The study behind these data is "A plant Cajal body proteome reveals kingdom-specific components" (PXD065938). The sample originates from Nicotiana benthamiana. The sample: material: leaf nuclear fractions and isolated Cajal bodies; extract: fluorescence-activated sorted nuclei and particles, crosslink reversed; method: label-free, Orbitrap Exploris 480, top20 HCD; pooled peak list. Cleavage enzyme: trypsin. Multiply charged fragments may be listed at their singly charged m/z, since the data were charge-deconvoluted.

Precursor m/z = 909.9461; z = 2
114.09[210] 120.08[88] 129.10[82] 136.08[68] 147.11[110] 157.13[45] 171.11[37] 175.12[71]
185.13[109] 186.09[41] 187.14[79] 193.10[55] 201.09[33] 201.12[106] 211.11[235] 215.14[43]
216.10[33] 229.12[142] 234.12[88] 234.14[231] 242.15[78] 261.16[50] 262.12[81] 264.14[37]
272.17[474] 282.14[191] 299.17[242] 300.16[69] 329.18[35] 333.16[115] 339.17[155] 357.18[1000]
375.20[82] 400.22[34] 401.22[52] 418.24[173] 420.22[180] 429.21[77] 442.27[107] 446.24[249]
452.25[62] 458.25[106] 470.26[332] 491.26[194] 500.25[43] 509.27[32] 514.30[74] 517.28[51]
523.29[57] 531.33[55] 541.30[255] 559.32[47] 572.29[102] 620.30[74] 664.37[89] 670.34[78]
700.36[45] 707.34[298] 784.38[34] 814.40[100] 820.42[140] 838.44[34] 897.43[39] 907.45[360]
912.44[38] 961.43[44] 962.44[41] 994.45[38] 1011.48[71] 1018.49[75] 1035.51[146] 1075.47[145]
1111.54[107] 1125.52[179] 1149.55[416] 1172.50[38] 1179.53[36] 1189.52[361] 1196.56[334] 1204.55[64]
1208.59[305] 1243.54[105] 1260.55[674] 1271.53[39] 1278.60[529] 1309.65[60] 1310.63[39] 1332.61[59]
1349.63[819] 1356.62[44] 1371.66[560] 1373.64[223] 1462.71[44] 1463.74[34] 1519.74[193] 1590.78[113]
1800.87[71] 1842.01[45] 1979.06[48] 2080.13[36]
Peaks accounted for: 147.11 y1 +K; 234.14 y2 +S; 420.22 y3 +W; 491.26 y4 +A; 620.30 y5 +E; 707.34 y6 +S; 820.42 y7 +L; 907.45 y8 +S; 1035.51 y9 +Q; 1149.55 y10 +N; 1278.60 y11 +E; 1349.63 y12 +A; 1462.71 y13 +L; 1519.74 y14 +G; 1590.78 y15 +A; 229.12 b2 +(ac)-VS; 300.16 b3 +A; 357.18 b4 +G; 470.26 b5 +L; 541.30 b6 +A; 670.34 b7 +E; 784.38 b8 +N; 912.44 b9 +Q; 129.10 y1-18; 1018.49 y9-17; 1332.61 y12-17; 211.11 b2-18; 282.14 b3-18; 339.17 b4-18; 452.25 b5-18; 523.29 b6-18; 1310.63 b13-18; 114.09 a1; 201.12 a2; 329.18 a4; 442.27 a5; 157.13 int. LA-28; 171.11 int. GL; 185.13 int. LA; 201.09 int. AE; 216.10 int. QS; 242.15 int. AGL
Best candidate: (ac)-VSAGLAENQSLSEAWSK [0.50]